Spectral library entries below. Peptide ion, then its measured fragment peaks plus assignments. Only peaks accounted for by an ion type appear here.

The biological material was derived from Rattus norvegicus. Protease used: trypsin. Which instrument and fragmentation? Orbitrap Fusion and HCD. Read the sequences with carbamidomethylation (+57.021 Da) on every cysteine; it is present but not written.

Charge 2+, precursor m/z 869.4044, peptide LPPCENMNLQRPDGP
1) (155.082,3) y2-H2O
2) (183.149,16) a2
3) (211.144,11) b2
4) (242.150,7) LQ internal
5) (385.170,4) y4
6) (541.272,4) y5
7) (571.269,4) y10²⁺
8) (669.328,5) y6
9) (755.826,3) y13-NH3²⁺
10) (764.334,17) y13²⁺
11) (783.362,4) b13²⁺
12) (812.863,100) y14²⁺
13) (896.458,3) y8
14) (1141.538,5) y10
15) (1527.665,39) y13
Chance of being right: 0.99

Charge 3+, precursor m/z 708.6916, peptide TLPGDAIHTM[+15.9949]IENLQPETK
1) (110.072,4) H immonium
2) (127.086,3) PG-CO internal
3) (129.102,3) y1-H2O
4) (147.113,4) y1
5) (155.082,3) PG internal
6) (187.144,100) a2
7) (215.139,19) b2
8) (227.103,3) PE internal
9) (248.160,14) y2
10) (270.109,4) PGD internal
11) (328.151,6) PET internal
12) (341.145,8) PGDA internal
13) (454.230,5) PGDAI internal
14) (474.255,43) y4
15) (585.287,5) y5-NH3
16) (591.286,8) PGDAIH internal
17) (602.315,4) y5
18) (637.315,57) y17³⁺
19) (696.863,3) y12-CH4SO²⁺
20) (728.857,6) y12²⁺
21) (829.444,8) y7
22) (874.944,4) y16-CH4SO²⁺
23) (878.433,5) y15²⁺
24) (898.437,3) y16-NH3²⁺
25) (906.940,15) y16²⁺
26) (907.446,19) y16²⁺ 13C
27) (923.474,13) y17-CH4SO²⁺
28) (923.969,18) y17-CH4SO²⁺ 13C
29) (946.465,6) y17-H2O²⁺
30) (955.470,42) y17²⁺
31) (958.482,6) y8
32) (1071.562,4) y9
33) (1218.601,3) y10
34) (1319.648,6) y11
35) (1392.707,2) y12-CH4SO
36) (1456.711,4) y12
Chance of being right: 0.99

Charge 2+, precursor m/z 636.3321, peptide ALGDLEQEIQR
1) (143.117,15) LG-CO internal
2) (157.133,92) a2
3) (171.113,12) LG internal
4) (173.055,5) GD internal
5) (175.118,15) y1
6) (185.128,34) b2
7) (242.149,17) b3
8) (286.140,14) LGD internal
9) (303.178,11) y2
10) (357.178,19) b4
11) (416.258,10) y3
12) (528.269,5) y4-NH3
13) (545.308,21) y4
14) (600.807,5) y10²⁺
15) (656.342,4) y5-NH3
16) (673.368,43) y5
17) (785.377,6) y6-NH3
18) (802.405,50) y6
19) (915.487,33) y7
20) (952.461,7) b9-NH3
21) (1030.514,20) y8
22) (1069.523,6) y9-H2O
23) (1087.541,100) y9
Chance of being right: 0.99